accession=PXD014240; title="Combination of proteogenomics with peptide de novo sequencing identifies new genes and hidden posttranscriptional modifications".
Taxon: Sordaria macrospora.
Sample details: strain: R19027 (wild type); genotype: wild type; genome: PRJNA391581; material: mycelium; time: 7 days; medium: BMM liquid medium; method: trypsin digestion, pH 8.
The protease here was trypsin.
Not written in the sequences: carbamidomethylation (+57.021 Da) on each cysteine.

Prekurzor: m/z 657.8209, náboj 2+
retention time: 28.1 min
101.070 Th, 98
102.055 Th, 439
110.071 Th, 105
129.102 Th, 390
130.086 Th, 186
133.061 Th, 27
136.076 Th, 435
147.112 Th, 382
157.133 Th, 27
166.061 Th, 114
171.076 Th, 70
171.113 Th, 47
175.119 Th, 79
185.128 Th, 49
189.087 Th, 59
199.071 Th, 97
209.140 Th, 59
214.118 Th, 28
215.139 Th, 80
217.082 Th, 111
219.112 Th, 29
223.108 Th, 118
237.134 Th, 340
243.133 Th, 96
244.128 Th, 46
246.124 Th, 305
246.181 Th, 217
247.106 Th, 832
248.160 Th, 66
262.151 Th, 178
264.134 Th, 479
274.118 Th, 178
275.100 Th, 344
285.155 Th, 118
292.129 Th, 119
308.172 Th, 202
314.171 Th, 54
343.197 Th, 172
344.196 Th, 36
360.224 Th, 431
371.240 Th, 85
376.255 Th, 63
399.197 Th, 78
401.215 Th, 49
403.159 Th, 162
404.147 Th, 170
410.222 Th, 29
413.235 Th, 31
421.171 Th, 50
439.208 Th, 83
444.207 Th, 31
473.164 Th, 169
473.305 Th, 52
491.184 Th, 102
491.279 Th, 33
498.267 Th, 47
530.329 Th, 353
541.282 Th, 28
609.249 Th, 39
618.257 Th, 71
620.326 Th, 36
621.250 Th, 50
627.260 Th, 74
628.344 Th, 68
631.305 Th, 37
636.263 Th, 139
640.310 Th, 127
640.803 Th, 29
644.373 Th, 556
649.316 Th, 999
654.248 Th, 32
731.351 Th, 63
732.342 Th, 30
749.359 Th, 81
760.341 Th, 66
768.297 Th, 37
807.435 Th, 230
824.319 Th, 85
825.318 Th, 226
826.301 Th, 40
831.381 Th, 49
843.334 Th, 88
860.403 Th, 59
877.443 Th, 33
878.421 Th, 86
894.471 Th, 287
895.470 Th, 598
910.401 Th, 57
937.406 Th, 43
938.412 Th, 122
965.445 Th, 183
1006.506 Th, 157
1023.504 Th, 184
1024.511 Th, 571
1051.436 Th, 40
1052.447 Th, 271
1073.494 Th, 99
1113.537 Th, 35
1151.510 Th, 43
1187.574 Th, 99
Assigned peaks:
101.070 → a1
102.055 → imm E
129.102 → y1-H2O
130.086 → y1-NH3
136.076 → imm Y
147.112 → y1
171.113 → int GI
189.087 → int ES-CO
199.071 → int ES-H2O
214.118 → int NV
217.082 → int ES
246.181 → y2
264.134 → a2
274.118 → b2-H2O
275.100 → b2-NH3
285.155 → int NGI
292.129 → b2
343.197 → y3-NH3
360.224 → y3
399.197 → int NGIN
403.159 → b3-H2O
404.147 → b3-NH3
421.171 → b3
473.305 → y4
530.329 → y5
644.373 → y6
807.435 → y7
824.319 → b7-H2O
877.443 → y8-NH3
894.471 → y8
937.406 → b8-H2O
1023.504 → y9
1051.436 → b9-H2O
1151.510 → b10-NH3
Possible sequences:
- QYESYNGINVK, secure, 99%
Modified residues: none; Monoisotopic mass: 1313.6252 Da; Matched intensity: 44%; Bonds covered: 9 of 10; Source protein: Vacuolar protein sorting-associated protein 26 (SMACR_04275, A0A8S9A579); Species: Sordaria macrospora; Observed mass: 1313.627 Da; Residues the ladder does not order: Q1-Y2
Another precursor seems to contribute: VHAPSTTEATLKDEALSEEEDKTK/4 at m/z 658.08, with b2 237.134, y2 248.160, b3 308.172, y3 376.255, y4 491.279, y5 620.326, y8 965.445